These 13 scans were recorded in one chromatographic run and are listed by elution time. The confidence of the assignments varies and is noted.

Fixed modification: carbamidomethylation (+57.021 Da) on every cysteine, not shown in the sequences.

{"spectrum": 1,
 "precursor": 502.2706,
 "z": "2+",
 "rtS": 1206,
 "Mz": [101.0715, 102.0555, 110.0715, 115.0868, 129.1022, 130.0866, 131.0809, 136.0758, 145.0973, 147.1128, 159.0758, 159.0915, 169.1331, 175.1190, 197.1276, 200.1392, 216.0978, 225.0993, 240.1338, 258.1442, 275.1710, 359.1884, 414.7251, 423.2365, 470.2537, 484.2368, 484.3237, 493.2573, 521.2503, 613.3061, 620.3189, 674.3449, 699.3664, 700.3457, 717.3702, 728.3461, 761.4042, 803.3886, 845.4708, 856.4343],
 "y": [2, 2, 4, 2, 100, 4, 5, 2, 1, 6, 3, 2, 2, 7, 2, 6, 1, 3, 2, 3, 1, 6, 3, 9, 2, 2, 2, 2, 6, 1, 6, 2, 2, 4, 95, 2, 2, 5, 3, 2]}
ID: SAKPVSQMR (prob. 99%)
Precursor error: -1.4 ppm | Explained intensity: 52% | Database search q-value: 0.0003 | From protein: H-2 class II histocompatibility antigen gamma chain (Cd74, P04441) | Location: 83-91 | Order not shown by the fragments: S1-A2, S6-M8
Labelled peaks:
101.0715 Imm-Q
131.0809 a2
159.0758 b2
169.1331 internal PV-CO
175.1190 y1
197.1276 internal PV
200.1392 internal AK
216.0978 internal SQ
359.1884 y6 2+
414.7251 y7-NH3 2+
423.2365 y7 2+
521.2503 y4
620.3189 y5
699.3664 y6-H2O
700.3457 y6-NH3
717.3702 y6
845.4708 y7

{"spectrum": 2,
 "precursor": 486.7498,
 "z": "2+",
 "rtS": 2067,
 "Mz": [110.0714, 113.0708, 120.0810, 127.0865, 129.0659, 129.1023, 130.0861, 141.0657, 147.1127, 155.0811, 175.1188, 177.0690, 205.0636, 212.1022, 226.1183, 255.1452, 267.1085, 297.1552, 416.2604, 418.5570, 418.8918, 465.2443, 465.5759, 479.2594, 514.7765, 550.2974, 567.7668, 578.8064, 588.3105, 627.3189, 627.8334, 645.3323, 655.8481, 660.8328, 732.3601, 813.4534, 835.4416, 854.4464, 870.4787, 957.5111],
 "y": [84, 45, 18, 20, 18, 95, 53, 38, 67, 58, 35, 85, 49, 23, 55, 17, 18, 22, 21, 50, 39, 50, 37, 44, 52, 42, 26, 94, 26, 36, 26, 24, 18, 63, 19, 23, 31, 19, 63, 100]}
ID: HSLSLCQK (prob. 90%)
Precursor error: -0.8 ppm | Explained intensity: 19% | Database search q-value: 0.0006 | From protein: Lymphocyte antigen 75 (Ly75, Q60767) | Location: 1085-1092 | Order not shown by the fragments: S2-Q7
Labelled peaks:
110.0714 Imm-H
129.1023 y1-H2O
130.0861 y1-NH3
147.1127 y1
835.4416 y7

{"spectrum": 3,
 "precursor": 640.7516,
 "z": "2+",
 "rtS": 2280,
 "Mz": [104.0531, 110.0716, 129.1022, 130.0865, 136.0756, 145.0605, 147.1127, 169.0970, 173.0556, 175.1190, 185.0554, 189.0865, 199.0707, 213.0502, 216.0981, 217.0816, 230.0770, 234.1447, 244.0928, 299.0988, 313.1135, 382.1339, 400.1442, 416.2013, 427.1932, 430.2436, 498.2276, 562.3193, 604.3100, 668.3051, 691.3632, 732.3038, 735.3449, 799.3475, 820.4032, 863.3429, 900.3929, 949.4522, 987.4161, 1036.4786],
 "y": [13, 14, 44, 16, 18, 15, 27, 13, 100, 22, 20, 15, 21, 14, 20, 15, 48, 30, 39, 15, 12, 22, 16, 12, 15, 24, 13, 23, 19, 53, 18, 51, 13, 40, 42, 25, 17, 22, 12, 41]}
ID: DNSTMGYM[Oxidation]M[Oxidation]AK (prob. 90%)
Precursor error: +0.3 ppm | Explained intensity: 39% | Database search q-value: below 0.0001 | From protein: Heat shock protein HSP 90-beta (Hsp90ab1, P11499) | Location: 613-623 | Order not shown by the fragments: D1-N2, S3-T4, G6-A10
Labelled peaks:
104.0531 Imm-M
129.1022 y1-H2O
130.0865 y1-NH3
136.0756 Imm-Y
147.1127 y1
213.0502 b2-NH3
230.0770 b2
299.0988 b3-H2O
400.1442 b4-H2O
668.3051 y6-CH4SO
732.3038 y6
799.3475 y7-CH4SO
863.3429 y7
900.3929 y8-CH4SO
Probable co-eluting peptide: DGASEEETNLSK, charge 2, m/z 640.29; its peaks: b2 173.0556, y2 234.1447, b3 244.0928, y5 562.3193, y6 691.3632, y7 820.4032, y8 949.4522, y9 1036.4786

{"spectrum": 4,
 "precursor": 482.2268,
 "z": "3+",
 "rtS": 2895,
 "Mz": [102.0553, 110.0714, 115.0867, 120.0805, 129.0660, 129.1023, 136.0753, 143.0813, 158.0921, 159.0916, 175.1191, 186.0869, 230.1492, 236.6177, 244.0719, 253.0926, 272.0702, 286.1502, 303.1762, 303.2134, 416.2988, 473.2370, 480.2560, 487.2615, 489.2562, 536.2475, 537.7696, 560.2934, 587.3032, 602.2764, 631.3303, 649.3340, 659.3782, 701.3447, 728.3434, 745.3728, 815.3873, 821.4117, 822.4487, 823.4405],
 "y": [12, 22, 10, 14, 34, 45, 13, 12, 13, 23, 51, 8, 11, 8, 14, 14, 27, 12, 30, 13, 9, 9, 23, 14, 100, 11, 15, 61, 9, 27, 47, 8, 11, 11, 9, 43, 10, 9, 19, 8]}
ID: [Gln->pyro-Glu]-QCVDHYNEIKR (prob. 99%)
Precursor error: +1.4 ppm | Explained intensity: 30% | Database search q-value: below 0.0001 | From protein: NADH dehydrogenase [ubiquinone] 1 alpha subcomplex subunit 10, mitochondrial (Ndufa10, Q99LC3) | Location: 182-192 | Order not shown by the fragments: Q1-C2, N7-E8
Labelled peaks:
102.0553 Imm-E
110.0714 Imm-H
136.0753 Imm-Y
158.0921 y1-NH3
175.1191 y1
244.0719 a2
272.0702 b2
303.2134 y2
416.2988 y3
480.2560 y7 2+
537.7696 y8 2+
587.3032 y9 2+
659.3782 y5
822.4487 y6

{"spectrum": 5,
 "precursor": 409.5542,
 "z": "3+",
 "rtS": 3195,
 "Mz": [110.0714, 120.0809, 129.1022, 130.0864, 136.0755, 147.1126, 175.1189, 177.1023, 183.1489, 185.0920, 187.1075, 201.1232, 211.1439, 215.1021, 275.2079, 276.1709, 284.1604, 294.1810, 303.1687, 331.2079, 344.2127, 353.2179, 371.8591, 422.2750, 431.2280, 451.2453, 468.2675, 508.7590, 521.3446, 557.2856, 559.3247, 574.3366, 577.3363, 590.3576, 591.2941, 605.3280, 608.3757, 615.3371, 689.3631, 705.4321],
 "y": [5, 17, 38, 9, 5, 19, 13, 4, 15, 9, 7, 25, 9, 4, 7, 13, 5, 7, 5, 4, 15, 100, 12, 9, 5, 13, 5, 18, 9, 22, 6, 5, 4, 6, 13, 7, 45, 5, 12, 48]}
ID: IPDEINDRVR (prob. 90%)
Precursor error: -0.6 ppm | Explained intensity: 18% | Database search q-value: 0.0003 | From protein: Programmed cell death protein 10 (Pdcd10, Q8VE70) | Location: 117-126 | Order not shown by the fragments: E4-V9
Labelled peaks:
175.1189 y1
183.1489 a2
211.1439 b2
371.8591 y9 3+
451.2453 y7 2+
508.7590 y8 2+
557.2856 y9 2+

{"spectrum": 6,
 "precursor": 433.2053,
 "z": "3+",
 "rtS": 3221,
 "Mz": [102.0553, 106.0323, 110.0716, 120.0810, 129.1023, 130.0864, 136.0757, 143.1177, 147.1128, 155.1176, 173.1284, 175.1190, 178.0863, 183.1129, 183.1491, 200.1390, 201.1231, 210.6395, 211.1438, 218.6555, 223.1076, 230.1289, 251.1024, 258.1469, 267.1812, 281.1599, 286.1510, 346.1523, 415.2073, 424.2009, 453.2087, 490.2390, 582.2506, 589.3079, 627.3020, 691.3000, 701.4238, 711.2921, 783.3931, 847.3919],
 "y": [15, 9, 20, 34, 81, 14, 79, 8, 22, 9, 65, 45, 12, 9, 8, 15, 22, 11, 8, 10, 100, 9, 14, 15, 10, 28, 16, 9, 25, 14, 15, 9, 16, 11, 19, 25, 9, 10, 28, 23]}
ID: SYTVGVTM[Oxidation]MHR (prob. 45%); else SYTVGVTMM[Oxidation]HR (prob. 45%)
Positional isomers that this scan does not fully resolve.
From protein: Serpin H1 (Serpinh1, P19324) | Location: 228-238
Labelled peaks (top candidate):
110.0716 Imm-H
136.0757 Imm-Y
175.1190 y1
223.1076 a2
251.1024 b2
258.1469 internal TVG
346.1523 y5 2+
424.2009 y7 2+
627.3020 y5-CH4SO
691.3000 y5
783.3931 y7-CH4SO
847.3919 y7
Probable co-eluting peptide: ADRFVEEYDR, charge 3, m/z 433.87; its peaks: y3 453.2087, b4 490.2390, y4 582.2506, b5 589.3079, y5 711.2921

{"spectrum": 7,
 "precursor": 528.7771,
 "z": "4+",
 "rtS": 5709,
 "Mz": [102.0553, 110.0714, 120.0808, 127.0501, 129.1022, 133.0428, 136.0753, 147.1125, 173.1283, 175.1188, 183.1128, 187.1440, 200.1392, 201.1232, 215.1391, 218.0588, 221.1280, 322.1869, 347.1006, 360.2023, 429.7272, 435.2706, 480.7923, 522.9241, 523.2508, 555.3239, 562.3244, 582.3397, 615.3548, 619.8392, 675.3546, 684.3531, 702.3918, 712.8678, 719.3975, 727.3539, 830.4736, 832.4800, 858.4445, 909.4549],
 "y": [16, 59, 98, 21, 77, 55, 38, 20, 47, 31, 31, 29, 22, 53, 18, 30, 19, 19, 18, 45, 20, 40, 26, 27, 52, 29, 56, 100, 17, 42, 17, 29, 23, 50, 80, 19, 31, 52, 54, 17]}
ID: EVVTNHAGFVTVGADLHFAK (prob. 60%); else anything else (prob. 40%)
Labelled peaks:
102.0553 a1
110.0714 Imm-H
120.0808 Imm-F
129.1022 y1-H2O
147.1125 y1
183.1128 y3 2+
200.1392 y2-H2O
201.1232 a2
429.7272 y8 2+
615.3548 y5
858.4445 y8
Probable co-eluting peptide: CGEDYKLHFIFR, charge 3, m/z 528.93; its peaks: y1 175.1188, b2 218.0588, y2 322.1869, b3 347.1006, y3 435.2706, y4 582.3397, y5 719.3975, y6 832.4800

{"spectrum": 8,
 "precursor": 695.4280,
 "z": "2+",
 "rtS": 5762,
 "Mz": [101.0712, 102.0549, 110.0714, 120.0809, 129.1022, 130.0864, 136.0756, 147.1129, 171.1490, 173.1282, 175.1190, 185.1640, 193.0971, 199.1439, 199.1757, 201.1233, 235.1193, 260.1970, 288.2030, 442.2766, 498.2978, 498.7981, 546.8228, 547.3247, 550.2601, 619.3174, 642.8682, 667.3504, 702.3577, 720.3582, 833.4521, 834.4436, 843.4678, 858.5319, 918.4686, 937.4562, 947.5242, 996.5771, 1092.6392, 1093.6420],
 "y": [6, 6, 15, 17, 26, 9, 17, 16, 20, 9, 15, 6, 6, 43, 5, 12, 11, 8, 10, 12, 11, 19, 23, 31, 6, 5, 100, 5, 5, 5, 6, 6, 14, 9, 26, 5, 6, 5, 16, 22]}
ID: VVVPHDVGLTILK (prob. 99%)
Precursor error: +1.7 ppm | Explained intensity: 39% | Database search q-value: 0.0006 | From protein: Heat shock 70 kDa protein 12B (Hspa12b, Q9CZJ2) | Location: 510-522 | Order not shown by the fragments: D6-I11
Labelled peaks:
110.0714 Imm-H
129.1022 y1-H2O
130.0864 y1-NH3
147.1129 y1
171.1490 a2
199.1439 b2
260.1970 y2
498.2978 y9 2+
546.8228 y10 2+
547.3247 y10 2+ isotope
619.3174 internal PHDVGL
858.5319 y8
1092.6392 y10

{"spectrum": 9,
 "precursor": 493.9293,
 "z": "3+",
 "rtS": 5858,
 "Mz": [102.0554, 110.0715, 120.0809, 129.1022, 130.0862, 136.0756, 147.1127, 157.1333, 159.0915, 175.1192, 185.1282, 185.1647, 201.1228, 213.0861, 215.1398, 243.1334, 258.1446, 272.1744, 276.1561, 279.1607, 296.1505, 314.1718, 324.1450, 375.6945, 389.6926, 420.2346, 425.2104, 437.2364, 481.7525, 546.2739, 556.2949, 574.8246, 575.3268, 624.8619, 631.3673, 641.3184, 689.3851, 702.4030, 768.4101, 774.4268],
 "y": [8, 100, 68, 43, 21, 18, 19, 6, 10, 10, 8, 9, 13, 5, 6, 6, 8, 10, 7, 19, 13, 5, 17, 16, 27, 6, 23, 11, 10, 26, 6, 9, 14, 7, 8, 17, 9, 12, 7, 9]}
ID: IDSLM[Oxidation]KSTAQLEK (prob. 90%)
Precursor error: +0.7 ppm | Explained intensity: 24% | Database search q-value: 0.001 | From protein: Progesterone immunomodulatory binding factor 1 (Pibf1, E9Q6K3) | Location: 640-652 | Order not shown by the fragments: I1-S7, T8-Q10
Labelled peaks:
102.0554 Imm-E
129.1022 y1-H2O
130.0862 y1-NH3
147.1127 y1
201.1228 a2
258.1446 y2-H2O
276.1561 y2
546.2739 b10 2+
689.3851 y6

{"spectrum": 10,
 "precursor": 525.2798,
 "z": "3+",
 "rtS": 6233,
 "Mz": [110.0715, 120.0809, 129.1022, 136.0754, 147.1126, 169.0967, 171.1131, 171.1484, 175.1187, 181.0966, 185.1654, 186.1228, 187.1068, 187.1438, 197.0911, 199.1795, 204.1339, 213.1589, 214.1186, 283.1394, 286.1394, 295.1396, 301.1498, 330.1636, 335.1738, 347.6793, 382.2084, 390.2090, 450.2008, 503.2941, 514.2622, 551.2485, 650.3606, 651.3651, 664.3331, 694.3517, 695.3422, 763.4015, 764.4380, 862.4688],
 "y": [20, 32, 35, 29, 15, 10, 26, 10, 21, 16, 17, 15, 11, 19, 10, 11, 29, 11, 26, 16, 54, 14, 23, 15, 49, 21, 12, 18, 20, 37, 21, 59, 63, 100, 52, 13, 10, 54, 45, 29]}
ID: VNSVNPTVVLTDMGK (prob. 99%)
Precursor error: -0.4 ppm | Explained intensity: 49% | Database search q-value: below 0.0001 | From protein: Carbonyl reductase [NADPH] 2 (Cbr2, P08074) | Location: 174-188 | Order not shown by the fragments: V1-N2, V4-N5, P6-T7
Labelled peaks:
129.1022 y1-H2O
147.1126 y1
185.1654 internal VL-CO
186.1228 a2
187.1068 y2-NH3
197.0911 b2-NH3
204.1339 y2
213.1589 internal VL
214.1186 b2
283.1394 b3-H2O
301.1498 b3
330.1636 internal LTD
335.1738 y3
382.2084 y7 2+
450.2008 y4
514.2622 b5
551.2485 y5
664.3331 y6
694.3517 b7-H2O
763.4015 y7
862.4688 y8
Probable co-eluting peptide: GDLLFLTNR, charge 2, m/z 524.79; its peaks: y1 175.1187, b3 286.1394, y3 390.2090, y4 503.2941, y5 650.3606

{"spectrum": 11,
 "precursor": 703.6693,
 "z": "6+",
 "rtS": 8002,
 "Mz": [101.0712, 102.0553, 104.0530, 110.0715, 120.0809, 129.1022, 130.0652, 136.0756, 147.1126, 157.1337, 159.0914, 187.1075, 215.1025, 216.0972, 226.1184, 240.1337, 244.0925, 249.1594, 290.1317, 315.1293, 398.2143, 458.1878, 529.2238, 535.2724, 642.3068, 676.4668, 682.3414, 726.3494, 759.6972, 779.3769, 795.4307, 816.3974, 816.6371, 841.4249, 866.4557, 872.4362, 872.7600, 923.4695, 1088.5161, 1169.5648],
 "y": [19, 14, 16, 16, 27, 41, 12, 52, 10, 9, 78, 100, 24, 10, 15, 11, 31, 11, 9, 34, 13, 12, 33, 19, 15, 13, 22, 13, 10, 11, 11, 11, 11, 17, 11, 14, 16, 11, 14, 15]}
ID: DVNEAIQWMEEKEPQLTSEDYGKDLVSSEALFHNHK (prob. 90%)
Precursor error: +0.6 ppm | Explained intensity: 81% | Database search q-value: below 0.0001 | From protein: Spectrin alpha chain, erythrocytic 1 (Spta1, P08032) | Location: 270-305 | Order not shown by the fragments: D1-V2, N3-E4, Q7-E13, P14-L16, S18-V26, S27-E29, N34-H35
Labelled peaks:
101.0712 Imm-Q
102.0553 Imm-E
104.0530 Imm-M
110.0715 Imm-H
120.0809 Imm-F
129.1022 y1-H2O
136.0756 Imm-Y
147.1126 y1
159.0914 Imm-W
187.1075 a2
215.1025 b2
216.0972 internal NE-CO
226.1184 internal PQ
244.0925 internal NE
315.1293 internal NEA
398.2143 y3
458.1878 b4
529.2238 b5
535.2724 y4
642.3068 b6
682.3414 y5
759.6972 y20 3+
795.4307 y6
866.4557 y7
872.4362 y23 3+
1088.5161 y19 2+
1169.5648 y10

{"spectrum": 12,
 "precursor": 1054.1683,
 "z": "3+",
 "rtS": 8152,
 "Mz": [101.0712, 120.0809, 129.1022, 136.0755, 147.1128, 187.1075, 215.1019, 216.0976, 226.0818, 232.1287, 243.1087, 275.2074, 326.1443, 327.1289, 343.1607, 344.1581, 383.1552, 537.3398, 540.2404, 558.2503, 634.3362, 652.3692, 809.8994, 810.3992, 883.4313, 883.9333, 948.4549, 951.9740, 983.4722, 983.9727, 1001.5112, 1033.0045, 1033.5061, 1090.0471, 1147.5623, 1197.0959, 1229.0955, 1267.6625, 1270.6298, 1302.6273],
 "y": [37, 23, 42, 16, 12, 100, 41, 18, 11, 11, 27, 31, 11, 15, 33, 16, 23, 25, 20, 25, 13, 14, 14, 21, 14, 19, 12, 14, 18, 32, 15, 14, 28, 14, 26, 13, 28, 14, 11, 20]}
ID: DVQNTFYDIVAEFGPM[Oxidation]EHTQAVDYVKK (prob. 90%)
Precursor error: -0.9 ppm | Explained intensity: 73% | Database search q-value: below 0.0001 | From protein: NADPH--cytochrome P450 reductase (Por, P37040) | Location: 639-665 | Order not shown by the fragments: D1-V2, N4-T5, F6-I9, A11-E12, G14-V22, Y24-V25
Labelled peaks:
101.0712 Imm-Q
120.0809 Imm-F
129.1022 y1-H2O
136.0755 Imm-Y
147.1128 y1
187.1075 a2
215.1019 b2
216.0976 internal NT
243.1087 internal QN
275.2074 y2
326.1443 internal QNT-H2O
343.1607 b3
344.1581 internal QNT
537.3398 y4
540.2404 b5-H2O
558.2503 b5
652.3692 y5
809.8994 y14 2+
810.3992 y14 2+ isotope
883.4313 y15 2+
883.9333 y15 2+ isotope
983.4722 y17 2+
983.9727 y17 2+ isotope
1033.0045 y18 2+
1033.5061 y18 2+ isotope

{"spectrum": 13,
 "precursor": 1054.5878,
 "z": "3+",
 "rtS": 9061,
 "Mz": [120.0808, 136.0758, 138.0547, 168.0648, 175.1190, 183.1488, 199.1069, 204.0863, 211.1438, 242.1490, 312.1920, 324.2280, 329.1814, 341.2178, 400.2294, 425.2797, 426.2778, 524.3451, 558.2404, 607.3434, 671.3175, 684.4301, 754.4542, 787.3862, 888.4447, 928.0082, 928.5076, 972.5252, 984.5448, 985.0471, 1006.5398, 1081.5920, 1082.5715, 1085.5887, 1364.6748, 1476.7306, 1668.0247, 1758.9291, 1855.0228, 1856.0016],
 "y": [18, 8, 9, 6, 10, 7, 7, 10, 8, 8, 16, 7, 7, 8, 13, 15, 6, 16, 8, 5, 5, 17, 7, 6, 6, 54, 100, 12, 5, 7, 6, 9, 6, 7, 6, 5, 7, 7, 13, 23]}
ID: TPLLVLDEAELLPPALLDELHDLLQPQR (prob. 90%)
Precursor error: +1.0 ppm | Explained intensity: 58% | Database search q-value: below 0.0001 | From protein: Torsin-4A (Tor4a, Q8BH02) | Location: 255-282 | Order not shown by the fragments: T1-P2, L6-E10, P13-L20, H21-D22, L23-Q25, P26-Q27
Labelled peaks:
175.1190 y1
199.1069 b2
312.1920 b3
324.2280 internal PLL
400.2294 y3
425.2797 b4
524.3451 b5
607.3434 internal PPALLD
754.4542 y6
928.0082 y16 2+
928.5076 y16 2+ isotope
984.5448 y17 2+
985.0471 y17 2+ isotope
1006.5398 y8
1081.5920 b10
1855.0228 y16

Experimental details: Sample from Mus musculus. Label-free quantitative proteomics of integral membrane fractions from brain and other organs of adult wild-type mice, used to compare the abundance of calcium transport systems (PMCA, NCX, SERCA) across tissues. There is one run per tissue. Sample conditions: genotype: wild type; material: lung; extract: integral membrane fraction (carbonate-extracted); time: adult. Proteins were cut into peptides with trypsin.